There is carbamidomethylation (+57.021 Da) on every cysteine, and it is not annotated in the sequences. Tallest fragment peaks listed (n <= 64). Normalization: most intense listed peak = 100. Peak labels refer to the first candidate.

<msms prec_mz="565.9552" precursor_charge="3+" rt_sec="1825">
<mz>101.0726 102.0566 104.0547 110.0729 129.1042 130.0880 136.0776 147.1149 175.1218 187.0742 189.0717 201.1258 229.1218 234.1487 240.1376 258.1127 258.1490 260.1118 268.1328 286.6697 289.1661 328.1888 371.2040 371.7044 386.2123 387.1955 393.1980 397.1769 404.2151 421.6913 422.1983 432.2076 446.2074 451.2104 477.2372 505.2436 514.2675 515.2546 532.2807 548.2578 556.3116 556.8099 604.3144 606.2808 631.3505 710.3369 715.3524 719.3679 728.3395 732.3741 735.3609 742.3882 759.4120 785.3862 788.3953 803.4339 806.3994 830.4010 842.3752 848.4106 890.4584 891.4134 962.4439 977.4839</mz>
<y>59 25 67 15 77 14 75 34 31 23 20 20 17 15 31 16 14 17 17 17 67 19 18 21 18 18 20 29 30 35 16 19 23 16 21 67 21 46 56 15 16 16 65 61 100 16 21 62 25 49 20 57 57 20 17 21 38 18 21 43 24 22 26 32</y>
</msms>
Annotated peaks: {"147.1149": "y1", "404.2151": "y3", "532.2807": "y4", "631.3505": "y5", "759.4120": "y6", "890.4584": "y7", "977.4839": "y8", "719.3679": "b6", "806.3994": "b7", "129.1042": "y1-H2O", "130.0880": "y1-NH3", "258.1490": "y2-H2O", "386.2123": "y3-H2O", "387.1955": "y3-NH3", "514.2675": "y4-H2O", "515.2546": "y4-NH3", "742.3882": "y6-NH3", "371.2040": "y6-H2O²⁺", "788.3953": "b7-H2O", "101.0726": "Imm-Q", "102.0566": "Imm-E", "104.0547": "Imm-M"}
Top candidate: IKQM(ox)MASMQVQQEK 0.60; else IKQMM(ox)ASMQVQQEK 0.35
Neutral mass: 1694.844 Da
Likely interfering peptide: DGSTRPNYAQVTDNR, charge 3, m/z 565.28; its peaks: y1 175.1218, y2 289.1661, y4 505.2436, y5 604.3144, b7 728.3395, y6 732.3741, b8 891.4134, b9 962.4439

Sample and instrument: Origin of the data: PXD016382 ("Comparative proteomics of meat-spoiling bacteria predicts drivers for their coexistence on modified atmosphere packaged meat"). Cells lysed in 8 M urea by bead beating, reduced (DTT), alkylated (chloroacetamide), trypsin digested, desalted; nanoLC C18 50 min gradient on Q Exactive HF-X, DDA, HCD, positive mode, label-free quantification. Experimental condition: material: bacterial cells; medium: meat simulation medium; time: exponential growth phase. The proteins had been digested by trypsin. The mass spectrometer used was Q Exactive HF-X, with HCD as the fragmentation method.